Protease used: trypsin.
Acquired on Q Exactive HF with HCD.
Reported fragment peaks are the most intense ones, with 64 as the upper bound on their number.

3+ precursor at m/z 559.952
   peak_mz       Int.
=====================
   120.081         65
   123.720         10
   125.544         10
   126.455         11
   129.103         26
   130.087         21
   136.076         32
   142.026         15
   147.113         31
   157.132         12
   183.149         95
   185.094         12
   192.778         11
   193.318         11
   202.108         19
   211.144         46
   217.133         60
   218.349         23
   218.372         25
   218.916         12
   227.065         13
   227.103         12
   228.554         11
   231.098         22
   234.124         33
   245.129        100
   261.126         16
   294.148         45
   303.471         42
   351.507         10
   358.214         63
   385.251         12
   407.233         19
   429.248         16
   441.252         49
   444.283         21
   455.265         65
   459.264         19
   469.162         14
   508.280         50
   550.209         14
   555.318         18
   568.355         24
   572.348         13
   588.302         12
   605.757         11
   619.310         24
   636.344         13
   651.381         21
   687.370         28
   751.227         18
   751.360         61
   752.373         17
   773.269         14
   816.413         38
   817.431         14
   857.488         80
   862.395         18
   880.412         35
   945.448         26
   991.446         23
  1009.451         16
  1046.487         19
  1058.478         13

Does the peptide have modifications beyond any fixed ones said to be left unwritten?
Yes. Present: oxidation on M13.

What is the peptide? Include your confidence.
1) PIPFLTEEDQTLM[Oxidation]K (prob. 99%)

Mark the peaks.
120.081 [immonium F]; 129.103 [y(1)-H2O]; 130.087 [y(1)-NH3]; 147.113 [y(1)]; 183.149 [a(2)]; 211.144 [b(2)]; 294.148 [y(2)]; 358.214 [internal-IPF]; 407.233 [y(3)]; 444.283 [y(4)-CH4SO]; 455.265 [b(4)]; 459.264 [internal-PFLT]; 508.280 [y(4)]; 568.355 [b(5)]; 588.302 [internal-PFLTE]; 619.310 [y(5)-NH3]; 636.344 [y(5)]; 651.381 [b(6)-H2O]; 687.370 [y(6)-CH4SO]; 751.360 [y(6)]; 816.413 [y(7)-CH4SO]; 862.395 [y(7)-H2O]; 880.412 [y(7)]; 945.448 [y(8)-CH4SO]; 991.446 [y(8)-H2O]; 1009.451 [y(8)]

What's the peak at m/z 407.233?
It is y(3) at m/z 407.233: the last 3 residues (LMK), charge 1+.